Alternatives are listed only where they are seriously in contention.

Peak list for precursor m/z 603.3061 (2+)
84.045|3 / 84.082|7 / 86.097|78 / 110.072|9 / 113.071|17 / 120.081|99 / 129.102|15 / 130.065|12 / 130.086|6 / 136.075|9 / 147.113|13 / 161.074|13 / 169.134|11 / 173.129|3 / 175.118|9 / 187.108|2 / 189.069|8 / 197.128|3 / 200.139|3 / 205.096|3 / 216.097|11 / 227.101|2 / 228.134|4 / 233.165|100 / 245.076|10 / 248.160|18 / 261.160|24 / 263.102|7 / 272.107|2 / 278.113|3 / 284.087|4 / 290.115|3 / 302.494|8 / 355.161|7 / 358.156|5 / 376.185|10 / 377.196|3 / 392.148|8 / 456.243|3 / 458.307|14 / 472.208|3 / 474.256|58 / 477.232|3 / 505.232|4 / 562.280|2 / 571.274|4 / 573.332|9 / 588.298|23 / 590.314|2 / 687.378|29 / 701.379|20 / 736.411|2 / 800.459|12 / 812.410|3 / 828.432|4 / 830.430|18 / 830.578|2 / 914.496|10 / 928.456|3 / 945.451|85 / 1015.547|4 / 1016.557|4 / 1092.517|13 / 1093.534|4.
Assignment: LFDEINPETK
Match probability: 0.99
Elemental formula: C54H84N12O19; Bond coverage: 8 of 9; From protein: Protein Z-dependent protease inhibitor (SERPINA10, Q9UK55); Position in protein: 220-229; Observed mass: 1204.598 Da; Stretches of unproven order: P7-E8
Fragment assignments: {"E-H2O immonium": 84.045, "K-NH3 immonium": 84.082, "L/I immonium": 86.097, "F immonium": 120.081, "y1-H2O": 129.102, "y1-NH3": 130.086, "y1": 147.113, "int IN-CO": 200.139, "int PE": 227.101, "int IN": 228.134, "a2": 233.165, "int DE": 245.076, "y2": 248.160, "b2": 261.160, "int FD": 263.102, "b3": 376.185, "int FDE": 392.148, "y4-H2O": 456.243, "y4": 474.256, "a4": 477.232, "b4": 505.232, "y5-NH3": 571.274, "y5": 588.298, "y6": 701.379, "y7-H2O": 812.410, "y7": 830.430, "y8": 945.451, "y9": 1092.517}

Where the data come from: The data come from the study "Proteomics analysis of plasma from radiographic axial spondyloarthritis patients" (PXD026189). Taxon: Homo sapiens. Experimental condition: material: depleted plasma; treatment: adalimumab; clinical group: axial spondyloarthritis, non-responder. Proteolysis was carried out with trypsin. MS instrument: Q Exactive HF.